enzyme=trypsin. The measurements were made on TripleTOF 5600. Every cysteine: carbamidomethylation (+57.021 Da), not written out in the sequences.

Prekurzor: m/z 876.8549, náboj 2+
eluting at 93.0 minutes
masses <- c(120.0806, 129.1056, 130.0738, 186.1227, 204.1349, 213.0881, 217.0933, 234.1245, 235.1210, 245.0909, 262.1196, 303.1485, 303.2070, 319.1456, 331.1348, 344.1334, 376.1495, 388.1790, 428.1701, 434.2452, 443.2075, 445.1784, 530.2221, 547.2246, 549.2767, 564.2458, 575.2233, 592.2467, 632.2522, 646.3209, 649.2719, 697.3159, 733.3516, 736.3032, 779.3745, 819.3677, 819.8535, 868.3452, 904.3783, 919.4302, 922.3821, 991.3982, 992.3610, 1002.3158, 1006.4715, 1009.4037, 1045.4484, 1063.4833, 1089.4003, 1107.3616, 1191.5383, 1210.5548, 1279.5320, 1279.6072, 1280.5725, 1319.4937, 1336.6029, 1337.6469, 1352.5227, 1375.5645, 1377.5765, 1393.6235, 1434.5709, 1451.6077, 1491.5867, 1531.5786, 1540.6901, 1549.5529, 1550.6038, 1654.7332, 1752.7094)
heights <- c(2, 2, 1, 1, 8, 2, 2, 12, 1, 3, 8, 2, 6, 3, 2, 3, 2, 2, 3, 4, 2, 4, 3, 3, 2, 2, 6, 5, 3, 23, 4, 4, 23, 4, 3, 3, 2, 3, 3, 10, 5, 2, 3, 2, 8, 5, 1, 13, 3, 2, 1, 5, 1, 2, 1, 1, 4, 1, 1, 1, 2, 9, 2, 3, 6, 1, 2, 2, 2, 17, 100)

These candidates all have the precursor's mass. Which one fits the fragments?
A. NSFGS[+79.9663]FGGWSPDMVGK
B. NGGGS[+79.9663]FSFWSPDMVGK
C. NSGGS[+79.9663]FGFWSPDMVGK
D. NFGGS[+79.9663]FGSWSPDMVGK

Answer: D
A count of matched b and y ions gives 9 for A, 9 for B, 9 for C and 17 for D.

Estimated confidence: 99%
Annotated peaks:
immonium F: 120.0806
y2-18: 186.1227
y2: 204.1349
int PD: 213.0881
a2: 234.1245
b2-17: 245.0909
b2: 262.1196
y3: 303.2070
b3: 319.1456
y4: 434.2452
b5-98: 445.1784
y5: 549.2767
b6-98: 592.2467
y6: 646.3209
b7-98: 649.2719
y14-98^2: 697.3159
y7: 733.3516
b8-98: 736.3032
p-17^2: 868.3452
y8: 919.4302
b9-98: 922.3821
y9: 1006.4715
b10-98: 1009.4037
y10: 1063.4833
b10-18: 1089.4003
y11: 1210.5548
b12: 1319.4937
y13-98: 1336.6029
b13-98: 1352.5227
y12: 1377.5765
y14-98: 1393.6235
y13: 1434.5709
b14-98: 1451.6077
y14: 1491.5867
b14-18: 1531.5786
y15-98: 1540.6901
b14: 1549.5529
p: 1752.7094